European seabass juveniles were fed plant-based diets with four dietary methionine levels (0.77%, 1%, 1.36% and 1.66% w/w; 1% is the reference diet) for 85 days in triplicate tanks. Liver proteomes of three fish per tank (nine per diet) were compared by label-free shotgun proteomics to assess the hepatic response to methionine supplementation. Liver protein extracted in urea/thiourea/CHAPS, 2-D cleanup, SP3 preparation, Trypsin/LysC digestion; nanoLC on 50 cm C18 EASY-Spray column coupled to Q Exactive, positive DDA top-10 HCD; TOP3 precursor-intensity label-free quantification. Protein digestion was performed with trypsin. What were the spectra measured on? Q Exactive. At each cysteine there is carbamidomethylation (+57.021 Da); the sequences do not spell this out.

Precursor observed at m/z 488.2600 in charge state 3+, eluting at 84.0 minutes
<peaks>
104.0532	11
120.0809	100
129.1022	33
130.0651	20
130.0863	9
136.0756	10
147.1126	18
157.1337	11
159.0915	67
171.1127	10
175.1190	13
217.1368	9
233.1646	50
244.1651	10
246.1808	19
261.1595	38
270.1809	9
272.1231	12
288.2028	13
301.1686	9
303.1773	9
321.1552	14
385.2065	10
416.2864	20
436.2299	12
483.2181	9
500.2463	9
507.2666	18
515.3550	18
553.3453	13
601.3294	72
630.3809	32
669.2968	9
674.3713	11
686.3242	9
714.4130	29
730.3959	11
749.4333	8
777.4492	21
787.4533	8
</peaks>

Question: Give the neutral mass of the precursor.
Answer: The m/z less the proton mass (1.00728), all multiplied by 3, is 1461.758 Da.

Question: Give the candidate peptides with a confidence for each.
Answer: KENQWFDVGIVK
Certainty: secure

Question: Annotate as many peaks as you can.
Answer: imm(F) (120.0809) | imm(W) (159.0915) | y1-H2O (129.1022) | y6 (630.3809) | y7 (777.4492) | y4 (416.2864) | y2 (246.1808) | y1 (147.1126) | y5 (515.3550) | internal DVG (272.1231) | internal DVGI (385.2065) | internal GI (171.1127) | b4 (500.2463) | b5 (686.3242) | y1-NH3 (130.0863) | b5-NH3 (669.2968) | internal VGI (270.1809) | b4-NH3 (483.2181)

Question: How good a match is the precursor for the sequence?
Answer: By calculation the m/z is 488.2611, which means an error of -2.4 ppm.

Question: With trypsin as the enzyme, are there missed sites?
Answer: 1, C-terminal to K1.

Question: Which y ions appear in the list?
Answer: y1, y2, y4, y5, y6 and y7.